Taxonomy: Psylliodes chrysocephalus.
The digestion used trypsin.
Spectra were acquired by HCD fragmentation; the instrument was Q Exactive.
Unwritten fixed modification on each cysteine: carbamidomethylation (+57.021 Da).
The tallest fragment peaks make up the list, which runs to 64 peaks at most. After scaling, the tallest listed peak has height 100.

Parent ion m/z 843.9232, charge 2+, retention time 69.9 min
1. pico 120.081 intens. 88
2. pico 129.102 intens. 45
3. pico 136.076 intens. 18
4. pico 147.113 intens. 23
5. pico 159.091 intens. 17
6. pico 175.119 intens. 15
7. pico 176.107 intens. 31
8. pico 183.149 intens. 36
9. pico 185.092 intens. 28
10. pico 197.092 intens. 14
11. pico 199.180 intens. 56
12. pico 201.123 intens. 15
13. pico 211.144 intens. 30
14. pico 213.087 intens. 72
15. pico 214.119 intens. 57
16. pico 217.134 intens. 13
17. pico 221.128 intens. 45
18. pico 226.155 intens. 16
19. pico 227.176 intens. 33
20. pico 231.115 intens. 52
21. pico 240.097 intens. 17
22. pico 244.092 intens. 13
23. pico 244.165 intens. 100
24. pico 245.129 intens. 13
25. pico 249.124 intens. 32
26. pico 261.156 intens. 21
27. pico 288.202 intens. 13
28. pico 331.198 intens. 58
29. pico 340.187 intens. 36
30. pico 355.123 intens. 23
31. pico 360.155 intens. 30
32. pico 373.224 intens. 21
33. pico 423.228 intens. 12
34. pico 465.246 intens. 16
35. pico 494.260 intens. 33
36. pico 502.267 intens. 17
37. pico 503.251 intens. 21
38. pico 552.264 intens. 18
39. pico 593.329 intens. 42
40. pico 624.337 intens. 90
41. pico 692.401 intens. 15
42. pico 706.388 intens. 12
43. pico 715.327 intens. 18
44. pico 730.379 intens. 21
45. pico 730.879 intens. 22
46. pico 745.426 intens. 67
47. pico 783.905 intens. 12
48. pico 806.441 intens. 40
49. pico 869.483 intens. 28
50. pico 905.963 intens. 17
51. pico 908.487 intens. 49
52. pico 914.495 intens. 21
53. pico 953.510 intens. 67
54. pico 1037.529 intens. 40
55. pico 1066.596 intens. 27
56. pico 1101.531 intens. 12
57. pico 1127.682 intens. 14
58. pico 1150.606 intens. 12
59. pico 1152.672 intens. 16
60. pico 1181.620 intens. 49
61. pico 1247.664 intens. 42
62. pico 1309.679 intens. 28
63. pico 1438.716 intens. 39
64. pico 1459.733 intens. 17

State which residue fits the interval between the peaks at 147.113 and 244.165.
A gap of 97.052 fits proline (P), residue mass 97.053.

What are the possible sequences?
FTEQDLFNVVYSPK (0.99)

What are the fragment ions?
{"imm. F": 120.081, "y1-H2O": 129.102, "imm. Y": 136.076, "y1": 147.113, "a2": 221.128, "y2-H2O": 226.155, "b2-H2O": 231.115, "y2": 244.165, "b2": 249.124, "y3": 331.198, "b3-H2O": 360.155, "y4": 494.260, "y5": 593.329, "y6": 692.401, "y7": 806.441, "y8": 953.510, "y9": 1066.596, "y10": 1181.620, "y11": 1309.679, "y12": 1438.716}